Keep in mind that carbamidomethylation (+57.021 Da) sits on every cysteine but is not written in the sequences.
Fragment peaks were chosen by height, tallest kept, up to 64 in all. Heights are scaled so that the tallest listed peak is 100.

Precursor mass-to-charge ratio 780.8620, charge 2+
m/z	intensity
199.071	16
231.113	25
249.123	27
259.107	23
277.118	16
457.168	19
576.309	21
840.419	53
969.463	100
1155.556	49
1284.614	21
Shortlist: {"EFESVETYAATSAR": 0.90}
Modifications: none; Molecular formula: C67H101N17O26; Precursor mass error: -0.6 ppm; Matched intensity: 84%; Precursor neutral mass: 1559.709 Da
Matched peaks:
249.123 a2
259.107 b2-H2O
277.118 b2
576.309 y6
840.419 y8
969.463 y9
1155.556 y11
1284.614 y12

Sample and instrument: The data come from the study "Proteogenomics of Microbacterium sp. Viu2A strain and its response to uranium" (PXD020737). Sample organism: Microbacterium sp. Sample conditions: strain: Viu2A. Cleaved with trypsin. The instrument used was Q Exactive HF.